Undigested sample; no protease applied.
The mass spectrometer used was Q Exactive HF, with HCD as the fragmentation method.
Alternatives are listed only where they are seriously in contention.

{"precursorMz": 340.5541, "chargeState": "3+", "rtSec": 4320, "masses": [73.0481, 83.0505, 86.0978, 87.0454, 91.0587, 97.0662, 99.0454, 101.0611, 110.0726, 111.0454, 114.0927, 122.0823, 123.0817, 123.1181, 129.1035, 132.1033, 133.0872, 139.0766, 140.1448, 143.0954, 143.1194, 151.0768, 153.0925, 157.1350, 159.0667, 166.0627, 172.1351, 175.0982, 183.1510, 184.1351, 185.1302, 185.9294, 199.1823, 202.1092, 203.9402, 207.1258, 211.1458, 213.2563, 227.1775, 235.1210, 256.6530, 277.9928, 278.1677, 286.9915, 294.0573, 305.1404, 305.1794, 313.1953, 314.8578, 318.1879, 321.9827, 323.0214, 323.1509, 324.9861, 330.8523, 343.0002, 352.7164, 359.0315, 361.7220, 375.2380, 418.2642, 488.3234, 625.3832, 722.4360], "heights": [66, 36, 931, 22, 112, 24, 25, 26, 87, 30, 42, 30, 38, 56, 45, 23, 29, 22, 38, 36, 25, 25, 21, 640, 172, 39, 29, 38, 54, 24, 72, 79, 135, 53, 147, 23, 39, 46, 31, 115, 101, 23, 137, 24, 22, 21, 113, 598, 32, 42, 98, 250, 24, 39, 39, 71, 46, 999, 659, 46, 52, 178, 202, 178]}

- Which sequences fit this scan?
  AILPHLRSL (prob. 0.99)

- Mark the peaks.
  m/z 132.1033: y1
m/z 375.2380: y3
m/z 488.3234: y4
m/z 625.3832: y5
m/z 313.1953: y5++
m/z 722.4360: y6
m/z 361.7220: y6++
m/z 418.2642: y7++
m/z 185.1302: b2
m/z 114.0927: y1-H2O
m/z 352.7164: y6-H2O++
m/z 157.1350: a2
m/z 183.1510: internal LP-CO
m/z 199.1823: internal IL-CO
m/z 207.1258: internal PH-CO
m/z 211.1458: internal LP
m/z 227.1775: internal IL
m/z 235.1210: internal PH
m/z 86.0978: immonium L/I
m/z 110.0726: immonium H

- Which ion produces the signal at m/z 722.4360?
  mz=722.4360; ion=y6; description=the last 6 residues (PHLRSL), charge 1+